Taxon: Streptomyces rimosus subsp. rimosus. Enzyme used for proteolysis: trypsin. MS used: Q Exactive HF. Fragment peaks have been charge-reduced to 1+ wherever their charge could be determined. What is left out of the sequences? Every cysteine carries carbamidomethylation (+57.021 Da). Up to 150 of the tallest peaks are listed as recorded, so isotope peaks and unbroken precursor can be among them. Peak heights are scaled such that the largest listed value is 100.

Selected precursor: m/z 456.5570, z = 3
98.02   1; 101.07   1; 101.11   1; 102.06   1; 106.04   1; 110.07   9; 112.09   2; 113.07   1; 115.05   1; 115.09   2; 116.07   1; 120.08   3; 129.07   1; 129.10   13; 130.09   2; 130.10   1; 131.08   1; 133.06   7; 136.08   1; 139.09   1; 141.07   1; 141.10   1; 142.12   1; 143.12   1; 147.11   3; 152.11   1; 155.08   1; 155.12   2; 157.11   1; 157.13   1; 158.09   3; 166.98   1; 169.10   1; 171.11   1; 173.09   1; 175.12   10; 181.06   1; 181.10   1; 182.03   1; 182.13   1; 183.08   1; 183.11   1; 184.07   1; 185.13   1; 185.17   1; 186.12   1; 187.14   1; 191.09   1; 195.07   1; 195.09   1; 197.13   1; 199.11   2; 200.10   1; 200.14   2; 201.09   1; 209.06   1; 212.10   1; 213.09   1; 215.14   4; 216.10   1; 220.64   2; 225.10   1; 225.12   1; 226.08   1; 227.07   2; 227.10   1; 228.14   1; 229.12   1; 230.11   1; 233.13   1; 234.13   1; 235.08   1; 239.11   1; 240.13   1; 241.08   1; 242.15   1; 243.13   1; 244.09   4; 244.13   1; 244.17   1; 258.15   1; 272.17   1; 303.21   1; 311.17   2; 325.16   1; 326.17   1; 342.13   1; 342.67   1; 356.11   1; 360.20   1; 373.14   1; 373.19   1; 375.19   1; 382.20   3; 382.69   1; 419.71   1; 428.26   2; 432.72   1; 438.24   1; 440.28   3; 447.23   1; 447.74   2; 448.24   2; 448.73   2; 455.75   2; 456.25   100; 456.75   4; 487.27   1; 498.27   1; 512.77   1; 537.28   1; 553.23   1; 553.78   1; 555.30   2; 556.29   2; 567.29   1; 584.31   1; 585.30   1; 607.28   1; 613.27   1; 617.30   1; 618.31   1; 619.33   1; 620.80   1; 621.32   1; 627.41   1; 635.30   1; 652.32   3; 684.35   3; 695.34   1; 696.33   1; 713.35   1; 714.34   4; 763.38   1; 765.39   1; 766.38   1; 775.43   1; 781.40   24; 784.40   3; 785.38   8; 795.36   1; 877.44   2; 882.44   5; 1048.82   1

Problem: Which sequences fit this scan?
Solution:
  DQELTPEDHKR - 99%

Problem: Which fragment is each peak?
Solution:
- 781.40: y6
- 175.12: y1
- 110.07: H immonium
- 882.44: y7
- 244.09: b2
- 684.35: y5
- 158.09: y1-NH3
- 440.28: y3
- 382.20: y6-H2O++
- 555.30: y4
- 227.07: b2-NH3
- 220.64: y3++
- 112.09: R-NH3 immonium
- 102.06: E immonium
- 226.08: b2-H2O
- 101.11: K immonium
- 101.07: Q immonium
- 303.21: y2
- 216.10: a2
- 342.13: internal PED
- 157.11: y1-H2O
- 382.69: y6-NH3++
- 432.72: y7-H2O++
- 373.14: b3
- 498.27: y8++
- 795.36: b7-H2O
- 342.67: y5++
- 618.31: y10-NH3++
- 356.11: b3-NH3
- 763.38: y6-H2O
- 553.78: y9-H2O++

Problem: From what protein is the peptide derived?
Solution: Alpha-ketoglutarate-dependent taurine dioxygenase (tauD1, A0ABY3YU96), residues 67 to 77.